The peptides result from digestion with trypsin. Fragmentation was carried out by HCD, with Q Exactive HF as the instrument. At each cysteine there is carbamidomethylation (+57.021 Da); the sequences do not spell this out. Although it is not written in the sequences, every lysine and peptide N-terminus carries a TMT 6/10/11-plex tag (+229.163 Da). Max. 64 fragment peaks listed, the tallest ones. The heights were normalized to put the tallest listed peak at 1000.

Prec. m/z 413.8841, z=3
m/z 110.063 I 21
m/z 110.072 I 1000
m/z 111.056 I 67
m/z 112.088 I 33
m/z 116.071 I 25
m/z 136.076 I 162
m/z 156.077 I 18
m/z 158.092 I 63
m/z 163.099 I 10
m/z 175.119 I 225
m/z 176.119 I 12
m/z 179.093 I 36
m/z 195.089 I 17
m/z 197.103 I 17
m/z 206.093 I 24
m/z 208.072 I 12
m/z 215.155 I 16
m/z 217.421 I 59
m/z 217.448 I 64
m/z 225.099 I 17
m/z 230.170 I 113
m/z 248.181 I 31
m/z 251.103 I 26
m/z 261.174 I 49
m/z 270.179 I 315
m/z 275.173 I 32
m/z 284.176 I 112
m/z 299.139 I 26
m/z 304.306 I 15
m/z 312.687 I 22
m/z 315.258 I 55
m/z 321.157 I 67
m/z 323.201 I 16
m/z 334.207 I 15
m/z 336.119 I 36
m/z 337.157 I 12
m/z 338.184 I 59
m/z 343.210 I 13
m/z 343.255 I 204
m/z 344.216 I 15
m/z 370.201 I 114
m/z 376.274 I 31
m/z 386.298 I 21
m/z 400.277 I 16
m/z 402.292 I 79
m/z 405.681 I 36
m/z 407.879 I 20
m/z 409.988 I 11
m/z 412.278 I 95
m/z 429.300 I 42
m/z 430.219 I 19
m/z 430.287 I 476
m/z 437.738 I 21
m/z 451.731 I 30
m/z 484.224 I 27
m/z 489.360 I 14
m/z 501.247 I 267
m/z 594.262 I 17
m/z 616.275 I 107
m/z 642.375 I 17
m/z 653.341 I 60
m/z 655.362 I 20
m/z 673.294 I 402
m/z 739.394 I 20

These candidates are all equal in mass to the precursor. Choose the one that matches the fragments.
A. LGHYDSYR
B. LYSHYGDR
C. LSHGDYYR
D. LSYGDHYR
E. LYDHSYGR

Answer: C

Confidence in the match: 99%
Marked peaks:
110.072 → immonium H
112.088 → immonium R-NH3
136.076 → immonium Y
158.092 → y1-NH3
175.119 → y1
195.089 → HG internal
197.103 → SH-CO internal
225.099 → SH internal
230.170 → whole tag
275.173 → b3-H2O²⁺
284.176 → b3²⁺
312.687 → b4²⁺
315.258 → a1
321.157 → y2-NH3
336.119 → GDY internal
338.184 → y2
343.255 → b1
370.201 → b5²⁺
402.292 → a2
405.681 → y6²⁺
407.879 → prec-H2O³⁺
412.278 → b2-H2O
430.287 → b2
451.731 → b6²⁺
484.224 → y3-NH3
501.247 → y3
616.275 → y4
673.294 → y5
739.394 → b5